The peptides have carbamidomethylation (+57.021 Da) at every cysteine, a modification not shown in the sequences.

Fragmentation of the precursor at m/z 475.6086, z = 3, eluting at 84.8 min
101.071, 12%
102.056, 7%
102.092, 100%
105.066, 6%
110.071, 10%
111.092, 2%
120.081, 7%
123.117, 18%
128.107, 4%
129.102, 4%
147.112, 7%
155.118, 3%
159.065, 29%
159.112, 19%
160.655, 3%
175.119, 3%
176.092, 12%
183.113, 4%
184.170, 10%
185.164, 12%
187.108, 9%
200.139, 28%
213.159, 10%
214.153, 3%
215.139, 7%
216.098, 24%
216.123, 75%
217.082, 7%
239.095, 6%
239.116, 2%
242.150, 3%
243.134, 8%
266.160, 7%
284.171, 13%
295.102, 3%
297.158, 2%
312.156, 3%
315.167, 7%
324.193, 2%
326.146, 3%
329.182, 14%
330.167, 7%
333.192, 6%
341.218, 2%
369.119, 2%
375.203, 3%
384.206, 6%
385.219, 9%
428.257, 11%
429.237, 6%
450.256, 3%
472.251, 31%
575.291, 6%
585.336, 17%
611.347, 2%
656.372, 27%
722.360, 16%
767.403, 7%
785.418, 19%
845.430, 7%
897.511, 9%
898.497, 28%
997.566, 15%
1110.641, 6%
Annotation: y1 +K = 147.112; y2 +H = 284.171; y3 +T = 385.219; y4 +S = 472.251; y5 +I = 585.336; y6 +A = 656.372; y7 +Q(deam) = 785.418; y8 +L = 898.497; y9 +V = 997.566; y10 +L = 1110.641; b2 +VS = 187.108; b3 +Q = 315.167; y1-18 = 129.102; y2-18 = 266.160; y7-18 = 767.403; y7-18(2+) = 384.206; y11-17(2+) = 611.347; b3-18 = 297.158; a2 = 159.112; internal STH = 326.146; internal SQL = 329.182; internal QLV = 341.218; Imm-Q = 101.071; Imm-H = 110.071
What it could be:
1) VSQLVLQ(deam)AISTHK (prob. 0.99)
Elemental formula: C63H109N17O20
Share of listed intensity explained: 37%
Cleavages seen: 11 of 12
Residues the ladder does not order: V1-S2

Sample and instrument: Taxon: Homo sapiens. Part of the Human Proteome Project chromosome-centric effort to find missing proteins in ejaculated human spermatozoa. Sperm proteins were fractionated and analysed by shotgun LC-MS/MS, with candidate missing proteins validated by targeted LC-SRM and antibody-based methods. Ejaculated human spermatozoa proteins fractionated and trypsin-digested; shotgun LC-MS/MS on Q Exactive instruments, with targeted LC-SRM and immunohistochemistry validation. Experimental condition: material: ejaculated spermatozoa. Digestion enzyme: trypsin. Fragmentation technique: HCD.